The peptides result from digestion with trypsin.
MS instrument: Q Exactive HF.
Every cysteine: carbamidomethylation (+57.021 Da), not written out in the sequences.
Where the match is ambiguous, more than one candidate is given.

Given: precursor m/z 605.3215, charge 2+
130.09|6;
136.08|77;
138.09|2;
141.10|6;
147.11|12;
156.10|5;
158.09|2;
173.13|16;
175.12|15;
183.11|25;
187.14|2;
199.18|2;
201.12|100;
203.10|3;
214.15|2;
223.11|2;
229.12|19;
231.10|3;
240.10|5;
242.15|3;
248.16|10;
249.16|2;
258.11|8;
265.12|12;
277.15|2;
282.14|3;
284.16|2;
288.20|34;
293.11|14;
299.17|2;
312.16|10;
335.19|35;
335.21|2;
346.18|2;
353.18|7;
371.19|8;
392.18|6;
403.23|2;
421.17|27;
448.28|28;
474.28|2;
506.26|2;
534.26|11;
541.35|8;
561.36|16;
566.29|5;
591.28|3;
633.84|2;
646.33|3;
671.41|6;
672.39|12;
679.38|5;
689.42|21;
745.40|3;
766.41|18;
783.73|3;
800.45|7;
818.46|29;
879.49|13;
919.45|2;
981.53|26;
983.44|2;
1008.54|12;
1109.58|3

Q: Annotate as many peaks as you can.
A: {"130.09": "y1-NH3+", "136.08": "immonium Y", "147.11": "y1+", "201.12": "a2+", "214.15": "int QI-CO", "229.12": "b2+", "240.10": "int EQ-H2O", "242.15": "int QI", "248.16": "y2+", "249.16": "int LY-CO", "258.11": "int EQ", "265.12": "int YE-CO", "277.15": "int LY", "293.11": "int YE", "335.19": "y3+", "353.18": "int EQI-H2O", "371.19": "int EQI", "392.18": "b3+", "421.17": "int YEQ", "448.28": "y4+", "534.26": "int LYEQ", "561.36": "y5+", "671.41": "y6-H2O+", "672.39": "y6-NH3+", "689.42": "y6+", "800.45": "y7-H2O+", "818.46": "y7+", "981.53": "y8+"}

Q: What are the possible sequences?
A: {"DLYEQIISTK": "almost certain"}

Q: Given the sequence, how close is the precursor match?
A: The computed m/z is 605.3217; the error is therefore -0.3 ppm.

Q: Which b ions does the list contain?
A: b2 and b3.

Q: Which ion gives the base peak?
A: Assignment for m/z 201.12: a2+, i.e. the first 2 residues (DL), charge 1+, minus CO.